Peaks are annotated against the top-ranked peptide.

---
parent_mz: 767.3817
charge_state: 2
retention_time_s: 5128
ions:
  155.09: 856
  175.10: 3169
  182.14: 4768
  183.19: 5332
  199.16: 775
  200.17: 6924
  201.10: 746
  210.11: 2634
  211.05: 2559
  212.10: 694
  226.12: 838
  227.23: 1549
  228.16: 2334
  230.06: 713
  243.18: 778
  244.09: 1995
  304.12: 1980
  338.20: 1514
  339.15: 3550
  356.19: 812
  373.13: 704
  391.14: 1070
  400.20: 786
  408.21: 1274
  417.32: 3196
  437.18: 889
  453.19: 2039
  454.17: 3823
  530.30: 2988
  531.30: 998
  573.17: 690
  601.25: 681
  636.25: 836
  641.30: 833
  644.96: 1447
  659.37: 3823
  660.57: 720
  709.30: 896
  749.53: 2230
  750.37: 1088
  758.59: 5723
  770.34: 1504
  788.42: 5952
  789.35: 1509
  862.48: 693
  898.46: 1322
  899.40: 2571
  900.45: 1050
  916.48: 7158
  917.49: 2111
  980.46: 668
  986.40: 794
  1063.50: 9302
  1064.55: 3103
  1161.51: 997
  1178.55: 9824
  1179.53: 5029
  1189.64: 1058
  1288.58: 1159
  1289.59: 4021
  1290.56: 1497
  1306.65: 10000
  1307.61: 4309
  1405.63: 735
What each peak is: 175.10 [y1], 304.12 [y2], 417.32 [y3], 530.30 [y4], 659.37 [y5], 788.42 [y6], 916.48 [y7], 1063.50 [y8], 1178.55 [y9], 1306.65 [y10], 1405.63 [y11], 228.16 [b2], 356.19 [b3], 400.20 [y3-NH3], 641.30 [y5-H2O], 770.34 [y6-H2O], 898.46 [y7-H2O], 899.40 [y7-NH3], 1161.51 [y9-NH3], 1288.58 [y10-H2O], 1289.59 [y10-NH3], 644.96 [y10-H2O^2+], 210.11 [b2-H2O], 338.20 [b3-H2O], 339.15 [b3-NH3], 453.19 [b4-H2O], 454.17 [b4-NH3], 601.25 [b5-NH3], 986.40 [b8-H2O], 200.17 [a2], 758.59 [precursor-H2O^2+], 531.30 [y4 isotope], 789.35 [y6 isotope], 900.45 [y7-NH3 isotope], 917.49 [y7 isotope], 1064.55 [y8 isotope], 1179.53 [y9 isotope], 1290.56 [y10-NH3 isotope], 1307.61 [y10 isotope]
Peptide candidates:
  QVQDFQEEILER: 99%
Formula: C66H104N18O24 | Calculated monoisotopic mass: 1532.7471 Da | Mass error: +1.1 ppm | Matched intensity: 78% | Backbone bonds with an ion: 11 of 11 | Source protein: Uncharacterized protein (A0A3Q7I4X2) | Protein positions: 133-144 | Measured neutral mass: 1532.749 Da | Residues the ladder does not order: none

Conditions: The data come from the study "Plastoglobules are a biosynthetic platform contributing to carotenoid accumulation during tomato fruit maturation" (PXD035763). Organism(s): Solanum lycopersicum. Enzyme used for proteolysis: trypsin. Mass spectrometer used: Orbitrap Exploris 480. Fragments were measured at unit resolution, so match them within 0.5 m/z.